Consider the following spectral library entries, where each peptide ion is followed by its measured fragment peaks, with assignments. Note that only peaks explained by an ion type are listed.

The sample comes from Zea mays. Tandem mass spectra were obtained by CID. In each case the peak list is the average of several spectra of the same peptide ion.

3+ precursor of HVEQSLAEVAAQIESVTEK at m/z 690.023
> 377.197; 14 = y3
> 383.191; 16 = b7²⁺
> 447.712; 20 = b8²⁺
> 494.228; 11 = b4
> 497.246; 24 = b9²⁺
> 532.763; 25 = b10²⁺
> 563.249; 11 = b5-H2O
> 563.294; 20 = y5
> 568.282; 11 = b11²⁺
> 581.258; 27 = b5
> 666.343; 7 = a6
> 674.325; 7 = y6-H2O
> 676.329; 12 = b6-H2O
> 692.335; 60 = y6
> 694.341; 47 = b6
> 765.377; 54 = b7
> 805.419; 57 = y7
> 894.420; 100 = b8
> 916.449; 13 = y17²⁺
> 933.476; 41 = y8
> 993.488; 22 = b9
> 1004.511; 46 = y9
> 1064.524; 12 = b10
> 1075.550; 35 = y10
> 1135.562; 8 = b11
> 1174.610; 6 = y11
Est. probability: 99%

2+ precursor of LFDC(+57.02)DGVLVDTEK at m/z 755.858
> 233.158; 23 = a2
> 276.148; 8 = y2
> 376.174; 17 = b3
> 377.191; 18 = y3
> 432.148; 10 = int C(+57.02)DGV
> 492.222; 37 = y4
> 536.213; 12 = b4
> 559.254; 6 = y10-H2O²⁺
> 559.750; 8 = y10-NH3²⁺
> 568.250; 8 = y10²⁺
> 591.287; 35 = y5
> 686.369; 11 = y6-H2O
> 699.305; 11 = y12²⁺
> 704.373; 100 = y6
> 746.848; 12 = precursor-H2O²⁺
> 779.325; 14 = a7
> 803.448; 24 = y7
> 807.325; 10 = b7
> 860.459; 42 = y8
> 920.404; 7 = b8
> 975.481; 46 = y9
> 1019.476; 13 = b9
> 1135.517; 30 = y10
> 1250.535; 47 = y11
> 1397.625; 8 = y12
Est. probability: 99%

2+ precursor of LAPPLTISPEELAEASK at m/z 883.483
> 492.311; 1 = b5
> 522.324; 2 = int PPLTI
> 593.352; 3 = b6
> 688.432; 2 = b7-H2O
> 706.439; 5 = b7
> 782.409; 1 = y15-H2O²⁺
> 791.412; 100 = y15²⁺
> 793.468; 2 = b8
> 826.925; 2 = y16²⁺
> 876.428; 3 = y8
> 877.446; 2 = y8 isotope
> 973.470; 4 = y9
> 1060.504; 6 = y10
> 1173.581; 4 = y11
> 1274.626; 2 = y12
> 1275.634; 2 = y12 isotope
> 1387.728; 1 = y13
> 1484.776; 2 = y14
Est. probability: 99%